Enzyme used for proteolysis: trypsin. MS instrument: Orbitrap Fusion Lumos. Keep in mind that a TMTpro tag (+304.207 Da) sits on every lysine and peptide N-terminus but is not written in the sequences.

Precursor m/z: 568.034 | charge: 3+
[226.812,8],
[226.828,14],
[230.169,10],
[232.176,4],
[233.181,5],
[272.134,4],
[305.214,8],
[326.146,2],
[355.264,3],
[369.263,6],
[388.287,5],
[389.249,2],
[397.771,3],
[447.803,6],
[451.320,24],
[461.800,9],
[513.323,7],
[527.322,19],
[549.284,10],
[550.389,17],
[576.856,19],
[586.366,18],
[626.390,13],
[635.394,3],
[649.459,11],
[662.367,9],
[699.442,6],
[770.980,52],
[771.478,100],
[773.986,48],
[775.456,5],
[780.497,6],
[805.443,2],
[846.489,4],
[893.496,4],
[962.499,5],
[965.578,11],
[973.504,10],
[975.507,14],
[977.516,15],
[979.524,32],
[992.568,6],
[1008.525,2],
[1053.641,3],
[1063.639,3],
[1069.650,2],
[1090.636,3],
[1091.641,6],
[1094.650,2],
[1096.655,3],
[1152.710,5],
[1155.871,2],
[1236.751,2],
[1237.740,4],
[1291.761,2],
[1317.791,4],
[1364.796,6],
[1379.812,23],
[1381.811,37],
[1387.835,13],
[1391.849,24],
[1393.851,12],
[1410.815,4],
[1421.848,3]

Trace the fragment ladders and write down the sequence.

Precursor neutral mass is 1701.080 Da (m/z 568.034, charge state 3+).

y series (read from the C-terminus; start 19.018, water plus a proton):
y1 451.320: +432.302 = K(+304.21)
y2 550.389: +99.069 = V
y3 649.459: +99.070 = V
y4 780.497: +131.038 = M
y6 965.578: +185.081 = a gap (could be A + N, or G + Q, in either order)
From the final y ion to the full peptide (MH+): 736.51 = K(+304.21) with the terminal +304.21

With a proton (1.007) as the starting point, the b ladder from the N-terminus reads:
b 1053.641: +1052.634 = residues left unassigned
b 1152.710: +99.069 = V
Mass difference, last b ion to MH+ minus H2O: 531.37 = a gap (could be K(+304.21) + V, in either order)

Sequence with mass gaps: K{185.081}MVVK.

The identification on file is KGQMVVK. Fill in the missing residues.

GQ weighs 185.080, for the gap of 185.081.
The peptide's calculated mass is 1701.079 Da.

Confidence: 0.99
Peak assignments:
| m/z | ion |
|---|---|
| 305.214 | whole tag |
| 369.263 | b1(2+) |
| 397.771 | b2(2+) |
| 451.320 | y1 |
| 461.800 | b3(2+) |
| 527.322 | b4(2+) |
| 550.389 | y2 |
| 576.856 | b5(2+) |
| 626.390 | b6(2+) |
| 649.459 | y3 |
| 780.497 | y4 |
| 965.578 | y6 |
| 1053.641 | b4 |
| 1152.710 | b5 |